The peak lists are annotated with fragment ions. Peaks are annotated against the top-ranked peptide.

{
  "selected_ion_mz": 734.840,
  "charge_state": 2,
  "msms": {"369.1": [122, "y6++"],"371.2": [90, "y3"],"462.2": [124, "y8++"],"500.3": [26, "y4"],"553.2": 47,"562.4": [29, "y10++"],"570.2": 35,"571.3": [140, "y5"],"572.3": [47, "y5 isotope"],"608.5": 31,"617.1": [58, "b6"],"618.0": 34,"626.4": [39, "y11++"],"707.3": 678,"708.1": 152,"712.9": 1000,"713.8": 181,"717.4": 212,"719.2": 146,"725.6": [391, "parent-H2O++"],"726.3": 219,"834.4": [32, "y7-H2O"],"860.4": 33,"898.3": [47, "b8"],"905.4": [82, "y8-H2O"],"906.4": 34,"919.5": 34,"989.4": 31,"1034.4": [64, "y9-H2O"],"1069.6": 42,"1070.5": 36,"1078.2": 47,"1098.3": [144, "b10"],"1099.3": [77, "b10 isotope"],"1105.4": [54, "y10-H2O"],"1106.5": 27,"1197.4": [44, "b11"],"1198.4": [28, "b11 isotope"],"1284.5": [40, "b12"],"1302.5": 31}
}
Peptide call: GC[Carbamidomethyl]QAEADR[Label:13C(6)15N(4)]AEVSR[Label:13C(6)15N(4)]
Match confidence: 99%
Also possible: nothing close
PTMs: carbamidomethylation on C2, a heavy SILAC label on R8 and a heavy SILAC label on R13
Elemental formula: C43[13C]12H93N13[15N]8O23S
Intensity explained: 35%
Bond coverage: 10 of 12
Protein match: RRP12-like protein (RRP12, Q5JTH9)
Measured neutral mass: 1467.665 Da
Order not fixed by the main ion series: G1-C2, A4-E5

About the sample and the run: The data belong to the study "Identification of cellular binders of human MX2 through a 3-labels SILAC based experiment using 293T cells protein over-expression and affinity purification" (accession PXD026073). The origin of the sample is Homo sapiens. SILAC-labelled 293T cells transfected with tagged constructs; streptavidin affinity purification; pooled samples on SDS-PAGE, in-gel trypsin digestion; nanoLC C18 reversed phase, Orbitrap Velos Pro, data-dependent Top20 CID. Experimental condition: strain: 293T; material: cell lysate; extract: streptavidin affinity purification. Enzymatic digestion was performed using trypsin. Spectra from LTQ Orbitrap Velos. The fragment scans are low resolution (about ±0.5 m/z).